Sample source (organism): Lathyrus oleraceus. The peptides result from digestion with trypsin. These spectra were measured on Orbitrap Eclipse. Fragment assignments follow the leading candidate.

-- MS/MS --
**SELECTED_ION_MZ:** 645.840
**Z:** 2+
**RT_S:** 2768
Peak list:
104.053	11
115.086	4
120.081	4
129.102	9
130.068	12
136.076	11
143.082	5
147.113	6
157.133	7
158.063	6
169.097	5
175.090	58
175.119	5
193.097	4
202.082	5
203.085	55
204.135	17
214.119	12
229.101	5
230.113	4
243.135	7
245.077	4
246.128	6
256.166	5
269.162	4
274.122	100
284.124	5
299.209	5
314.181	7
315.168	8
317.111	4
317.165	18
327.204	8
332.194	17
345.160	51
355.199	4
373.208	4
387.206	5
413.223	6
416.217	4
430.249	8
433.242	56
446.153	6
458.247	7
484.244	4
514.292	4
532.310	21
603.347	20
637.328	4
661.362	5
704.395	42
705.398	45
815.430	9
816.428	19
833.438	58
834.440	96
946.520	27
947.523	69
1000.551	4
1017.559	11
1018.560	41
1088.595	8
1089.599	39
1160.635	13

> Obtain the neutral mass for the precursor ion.
The value is 1289.665 Da, the product of (m/z − 1.00728) and 2.

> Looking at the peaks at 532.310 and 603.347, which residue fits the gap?
Here the gap is 71.037, a match for alanine (A) with its residue mass of 71.037.

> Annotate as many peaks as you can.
[(147.113, "y(1) +K"), (204.135, "y(2) +G"), (332.194, "y(3) +Q"), (433.242, "y(4) +T"), (532.310, "y(5) +V"), (603.347, "y(6) +A"), (704.395, "y(7) +T"), (833.438, "y(8) +E"), (946.520, "y(9) +I"), (1017.559, "y(10) +A"), (1088.595, "y(11) +A"), (203.085, "b(2) +MA"), (274.122, "b(3) +A"), (345.160, "b(4) +A"), (458.247, "b(5) +I"), (129.102, "y(1)-H2O"), (314.181, "y(3)-H2O"), (315.168, "y(3)-NH3"), (416.217, "y(4)-NH3"), (815.430, "y(8)-H2O"), (175.090, "a(2)"), (246.128, "a(3)"), (317.165, "a(4)"), (430.249, "a(5)"), (637.328, "precursor-NH3(2+)"), (115.086, "int. AA-CO"), (143.082, "int. AA"), (214.119, "int. AAA"), (230.113, "int. TQ"), (243.135, "int. IE"), (256.166, "int. AAI"), (327.204, "int. AAAI"), (373.208, "int. TAVT"), (104.053, "Imm-M")]

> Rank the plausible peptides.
{"MAAAIETAVTQGK": "near certain, 99%"}

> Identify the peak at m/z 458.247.
At m/z 458.247 the ion is b(5), which denotes the first 5 residues (MAAAI), charge 1+.